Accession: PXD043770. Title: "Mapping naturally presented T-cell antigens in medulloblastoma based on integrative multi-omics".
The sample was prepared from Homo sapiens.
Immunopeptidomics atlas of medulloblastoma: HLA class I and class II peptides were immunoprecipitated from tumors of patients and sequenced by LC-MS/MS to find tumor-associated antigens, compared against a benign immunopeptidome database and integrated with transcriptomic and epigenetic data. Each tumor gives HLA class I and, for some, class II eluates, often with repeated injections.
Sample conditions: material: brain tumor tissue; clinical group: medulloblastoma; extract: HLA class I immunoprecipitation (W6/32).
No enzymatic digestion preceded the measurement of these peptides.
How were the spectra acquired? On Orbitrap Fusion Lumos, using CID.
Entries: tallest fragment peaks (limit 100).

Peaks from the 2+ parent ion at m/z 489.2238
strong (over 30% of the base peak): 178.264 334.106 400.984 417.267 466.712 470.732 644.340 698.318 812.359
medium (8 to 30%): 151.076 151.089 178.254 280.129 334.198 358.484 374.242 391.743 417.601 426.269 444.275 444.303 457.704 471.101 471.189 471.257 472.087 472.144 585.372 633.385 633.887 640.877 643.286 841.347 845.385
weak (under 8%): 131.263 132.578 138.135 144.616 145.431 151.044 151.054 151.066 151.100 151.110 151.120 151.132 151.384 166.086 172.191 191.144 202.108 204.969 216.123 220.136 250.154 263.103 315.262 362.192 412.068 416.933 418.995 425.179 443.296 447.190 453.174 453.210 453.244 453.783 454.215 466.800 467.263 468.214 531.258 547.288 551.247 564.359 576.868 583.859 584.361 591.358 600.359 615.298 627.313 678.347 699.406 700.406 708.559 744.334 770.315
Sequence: GEM[+15.9949]PPGLNF 98%
Modified residues: oxidation on M3
Molecular formula: C43H64N10O14S
Theoretical neutral mass: 976.4324 Da
Precursor error: +0.6 ppm
Matched intensity: 25%
Bond coverage: 4 of 8
Protein's organism: Homo sapiens
Order taken from the database: G1-M3, P5-L7
Annotated peaks: 166.086 [y1]; 280.129 [y2]; 547.288 [y5]; 644.340 [y6]; 334.106 [b3]; 698.318 [b7]; 812.359 [b8]; 263.103 [y2-17]; 627.313 [y6-17]; 471.189 [internal EM[+15.9949]PP]